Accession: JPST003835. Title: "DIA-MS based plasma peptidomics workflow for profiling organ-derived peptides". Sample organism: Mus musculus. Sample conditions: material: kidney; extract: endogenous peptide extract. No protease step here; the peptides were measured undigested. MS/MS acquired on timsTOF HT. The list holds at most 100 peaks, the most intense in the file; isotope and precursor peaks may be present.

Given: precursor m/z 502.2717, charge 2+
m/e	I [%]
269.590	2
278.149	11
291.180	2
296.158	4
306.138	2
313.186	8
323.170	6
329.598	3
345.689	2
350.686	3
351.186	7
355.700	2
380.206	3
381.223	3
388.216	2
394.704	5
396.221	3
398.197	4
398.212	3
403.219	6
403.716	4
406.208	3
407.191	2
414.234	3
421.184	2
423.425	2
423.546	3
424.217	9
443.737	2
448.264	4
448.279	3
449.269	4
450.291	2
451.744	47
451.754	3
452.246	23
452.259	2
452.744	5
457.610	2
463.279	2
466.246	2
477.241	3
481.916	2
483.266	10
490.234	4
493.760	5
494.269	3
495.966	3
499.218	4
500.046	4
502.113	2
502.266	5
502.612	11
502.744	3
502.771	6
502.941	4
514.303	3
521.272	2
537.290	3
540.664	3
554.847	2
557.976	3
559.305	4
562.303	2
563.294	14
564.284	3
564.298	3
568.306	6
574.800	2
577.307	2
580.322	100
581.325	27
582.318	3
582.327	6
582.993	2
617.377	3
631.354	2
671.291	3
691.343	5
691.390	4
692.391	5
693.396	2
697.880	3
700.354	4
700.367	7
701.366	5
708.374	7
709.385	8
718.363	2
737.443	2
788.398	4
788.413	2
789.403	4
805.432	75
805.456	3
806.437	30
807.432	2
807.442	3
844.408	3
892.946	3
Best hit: TPPQPPPRN
Confidence: very strong, 99%
Competing matches: nothing close
PTMs: none; Theoretical neutral mass: 1002.5247 Da; Matched intensity: 66%; From protein: Disabled homolog 2 (Dab2, P98078); Position in protein: 616-624; Species: Mus musculus; Observed mass: 1002.529 Da; Order not fixed by the main ion series: P6-N9
Peak identities: y5 (580.322), y7 (805.432), y8 2+ (451.744), y7 M+1 (806.437), y5 M+1 (581.325), y8 2+ M+1 (452.246), y5-NH3 (563.294), b3-H2O (278.149), y4 (483.266), b4 (424.217), y6 (708.374), int PPQ (323.170), y5 M+2 (582.327), y7 2+ (403.219), y6-NH3 (691.343), prec-NH3 2+ (493.760), y7-NH3 2+ (394.704), y8 2+ M+2 (452.744), prec 2+ (502.266), b3 (296.158), y7 2+ M+1 (403.716), int PPPR (448.264), y7-NH3 (788.398), y7-NH3 M+1 (789.403), y5-NH3 M+1 (564.298), y7 M+2 (807.442), a4 (396.221), b4-H2O (406.208), b4-NH3 (407.191), y4-NH3 (466.246), b5 (521.272)